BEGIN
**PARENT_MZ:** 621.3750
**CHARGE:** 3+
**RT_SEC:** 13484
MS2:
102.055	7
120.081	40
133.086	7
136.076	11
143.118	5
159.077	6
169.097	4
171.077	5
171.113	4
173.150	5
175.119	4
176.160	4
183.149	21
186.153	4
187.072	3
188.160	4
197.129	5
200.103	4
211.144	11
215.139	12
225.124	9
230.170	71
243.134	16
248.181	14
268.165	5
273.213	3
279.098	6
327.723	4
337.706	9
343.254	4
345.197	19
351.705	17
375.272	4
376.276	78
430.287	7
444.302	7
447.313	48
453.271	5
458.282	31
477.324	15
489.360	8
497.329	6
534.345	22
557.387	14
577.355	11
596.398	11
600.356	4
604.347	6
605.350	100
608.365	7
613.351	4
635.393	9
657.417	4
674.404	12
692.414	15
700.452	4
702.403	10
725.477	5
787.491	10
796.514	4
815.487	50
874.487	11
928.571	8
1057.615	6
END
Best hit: [+229.1629]-DLFPIIELGTSAK[+229.1629]
Estimated confidence: 70%
Alternatives: [+229.1629]-DLFPILELGTSAK[+229.1629] [25%]
Precursor neutral mass: 1861.103 Da
Fragment ions (first sequence):
ion	m/z
y1	376.28
y2	447.31
y3	534.35
y4	635.39
y5	692.41
b1	345.20
b2	458.28
b3	605.35
b4	702.40
b5	815.49
b6	928.57
b7	1057.62
y5-H2O	674.40
y5-H2O^2+	337.71
y6-H2O	787.49
a2	430.29
a3	577.36
internal-LG-CO	143.12
internal-GT	159.08
internal-LG	171.11
internal-PI-CO	183.15
internal-PI	211.14
internal-IE-CO	215.14
internal-IE-H2O	225.12
internal-IE	243.13
internal-PIIE	453.27
immonium E	102.06
immonium F	120.08
cleaved tag	230.17

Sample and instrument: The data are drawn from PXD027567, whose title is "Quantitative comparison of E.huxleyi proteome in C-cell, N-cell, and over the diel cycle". Species: Emiliania huxleyi. Peptides were generated by digestion with trypsin. Mass spectrometer Q Exactive HF, fragmentation HCD.